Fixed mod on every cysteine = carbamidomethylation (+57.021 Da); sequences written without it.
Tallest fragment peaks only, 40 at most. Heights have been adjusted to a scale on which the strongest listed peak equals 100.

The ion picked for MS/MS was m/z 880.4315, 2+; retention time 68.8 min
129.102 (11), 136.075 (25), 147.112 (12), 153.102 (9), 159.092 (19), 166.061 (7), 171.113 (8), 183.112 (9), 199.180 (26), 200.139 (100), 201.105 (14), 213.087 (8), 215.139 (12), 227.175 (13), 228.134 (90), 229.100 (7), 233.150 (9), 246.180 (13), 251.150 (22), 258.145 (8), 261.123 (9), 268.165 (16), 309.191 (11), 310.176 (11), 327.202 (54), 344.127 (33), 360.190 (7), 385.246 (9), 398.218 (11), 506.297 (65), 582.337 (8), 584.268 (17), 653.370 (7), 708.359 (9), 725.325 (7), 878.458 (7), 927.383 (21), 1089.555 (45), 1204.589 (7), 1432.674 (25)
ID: NLVPMDPNGLSDPYVK as its M+1 isotope [90%]
Mods: none
Molecular formula: C78H123N19O25S
Theoretical neutral mass: 1757.8658 Da
Matched intensity: 75%
Bond coverage: 9 of 15
Protein: Protein kinase C beta type (PRKCB, P05771)
Position in protein: 182-197
Taxon: Homo sapiens
Precursor neutral mass: 1758.848 Da (M+1 peak)
Residues whose order the peaks leave open: N1-L2, P4-M5, P7-N8, G9-L10, S11-D12, P13-Y14
Matched peaks:
| m/z | ion |
|---|---|
| 200.139 | a2 |
| 228.134 | b2 |
| 506.297 | y4 |
| 327.202 | b3 |
| 1089.555 | y10 |
| 344.127 | internal PMD |
| 136.075 | imm. Y |
| 1432.674 | y13 |
| 584.268 | internal PNGLSD |
| 201.105 | internal PM-CO |
| 246.180 | y2 |
| 147.112 | y1 |
| 309.191 | b3-H2O |
| 129.102 | y1-H2O |
| 310.176 | b3-NH3 |
| 708.359 | y6 |
| 261.123 | internal PY |
| 258.145 | internal GLS |
| 171.113 | internal GL |
| 213.087 | internal DP |
| 229.100 | internal PM |
| 1204.589 | y11 |
| 360.190 | internal PYV |
| 878.458 | y8 |

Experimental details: Sample origin: Homo sapiens. Conditions of this sample: clinical group: rheumatoid arthritis; material: CD14+ monocytes; treatment: tocilizumab; time: 4 months; method: LC-MS/MS Q Exactive. The enzyme used for digestion was trypsin. Fragmentation = HCD.